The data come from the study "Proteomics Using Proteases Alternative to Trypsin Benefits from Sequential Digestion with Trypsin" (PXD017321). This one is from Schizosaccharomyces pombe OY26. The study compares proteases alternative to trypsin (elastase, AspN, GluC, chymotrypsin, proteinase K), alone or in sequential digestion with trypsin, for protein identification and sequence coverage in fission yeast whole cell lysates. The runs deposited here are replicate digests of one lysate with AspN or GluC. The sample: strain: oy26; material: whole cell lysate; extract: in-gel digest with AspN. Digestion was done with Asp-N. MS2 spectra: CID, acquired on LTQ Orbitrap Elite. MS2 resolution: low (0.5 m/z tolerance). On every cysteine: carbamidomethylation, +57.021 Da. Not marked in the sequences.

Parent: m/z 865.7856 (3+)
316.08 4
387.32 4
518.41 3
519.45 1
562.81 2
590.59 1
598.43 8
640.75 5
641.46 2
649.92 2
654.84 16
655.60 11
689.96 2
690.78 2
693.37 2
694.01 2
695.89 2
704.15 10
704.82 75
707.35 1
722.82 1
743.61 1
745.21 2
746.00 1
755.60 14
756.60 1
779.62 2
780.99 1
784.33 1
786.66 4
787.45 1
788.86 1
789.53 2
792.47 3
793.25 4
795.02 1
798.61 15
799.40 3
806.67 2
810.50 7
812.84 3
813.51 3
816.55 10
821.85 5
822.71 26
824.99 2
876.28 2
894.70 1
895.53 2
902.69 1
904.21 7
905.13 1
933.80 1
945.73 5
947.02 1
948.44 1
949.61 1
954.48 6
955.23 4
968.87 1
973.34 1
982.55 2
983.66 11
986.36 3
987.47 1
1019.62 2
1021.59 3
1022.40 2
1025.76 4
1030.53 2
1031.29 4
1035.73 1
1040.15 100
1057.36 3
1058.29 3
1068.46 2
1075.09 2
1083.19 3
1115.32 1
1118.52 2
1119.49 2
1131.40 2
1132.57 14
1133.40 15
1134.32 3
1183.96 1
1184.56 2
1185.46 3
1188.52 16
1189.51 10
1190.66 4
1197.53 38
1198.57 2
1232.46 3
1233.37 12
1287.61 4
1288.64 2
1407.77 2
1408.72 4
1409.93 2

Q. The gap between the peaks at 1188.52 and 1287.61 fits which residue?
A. Peak-to-peak difference 99.09; matches valine (V), residue mass 99.07.

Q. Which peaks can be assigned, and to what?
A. y4 = 518.41; y7 +TGI = 789.53; y12 = 1188.52; y13 +V = 1287.61; y21 2+ = 1083.19; y22 2+ +T = 1133.40; b10 2+ = 562.81; b11 2+ +A = 598.43; b12 2+ +I = 654.84; b13 2+ +V = 704.82; b18 2+ = 904.21; b19 2+ +T = 954.48; b22 2+ +GIW = 1132.57; b22 3+ = 755.60; b23 2+ +E = 1197.53; b23 3+ = 798.61; y4 isotope = 519.45; y12 isotope = 1189.51; y13 isotope = 1288.64

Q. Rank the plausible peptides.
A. DLTTETGIHRAIVPSGASTGIWEAL
How sure: 99%

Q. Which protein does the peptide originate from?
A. Enolase 1-1 (eno101, P40370), residues 23 to 47.